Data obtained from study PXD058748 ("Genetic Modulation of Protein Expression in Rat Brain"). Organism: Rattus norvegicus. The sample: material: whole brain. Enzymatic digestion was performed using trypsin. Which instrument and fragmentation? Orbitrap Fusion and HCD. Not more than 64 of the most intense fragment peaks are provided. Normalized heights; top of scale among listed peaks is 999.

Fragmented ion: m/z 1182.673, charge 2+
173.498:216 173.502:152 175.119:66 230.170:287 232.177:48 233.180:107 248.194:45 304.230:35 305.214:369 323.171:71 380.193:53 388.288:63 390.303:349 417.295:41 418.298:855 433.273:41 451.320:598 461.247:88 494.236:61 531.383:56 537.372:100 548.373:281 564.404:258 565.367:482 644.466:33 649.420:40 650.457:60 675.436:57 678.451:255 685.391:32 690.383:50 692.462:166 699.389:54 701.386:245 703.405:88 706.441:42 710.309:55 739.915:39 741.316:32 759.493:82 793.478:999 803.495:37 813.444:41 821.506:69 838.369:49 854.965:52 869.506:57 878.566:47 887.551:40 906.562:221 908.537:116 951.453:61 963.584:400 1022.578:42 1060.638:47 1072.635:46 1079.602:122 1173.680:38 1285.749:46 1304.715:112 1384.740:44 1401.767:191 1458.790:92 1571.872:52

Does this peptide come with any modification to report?
Yes, this peptide carries a TMTpro tag on the N-terminus and a TMTpro tag on K16.

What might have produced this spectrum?
(+304.21)-LFLDLGPPQGNSEQIK(+304.21)
Conf.: almost certain

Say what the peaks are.
y1 at 451.320, y2 at 564.404, y3 at 692.462, y4 at 821.506, y5 at 908.537, y6 at 1022.578, y7 at 1079.602, y9 at 1304.715, y10 at 1401.767, y10²⁺ at 701.386, y11 at 1458.790, y12 at 1571.872, b1 at 418.298, b2 at 565.367, b3 at 678.451, b4 at 793.478, b5 at 906.562, b6 at 963.584, b7 at 1060.638, b9 at 1285.749, y3-NH3 at 675.436, y4-H2O at 803.495, y10-NH3 at 1384.740, a1 at 390.303, a2 at 537.372, a3 at 650.457, a5 at 878.566, p-H2O²⁺ at 1173.680, internal-PPQ at 323.171, internal-GPPQ at 380.193, internal-PPQGN at 494.236, cleaved tag at 305.214

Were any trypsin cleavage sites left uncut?
There are none.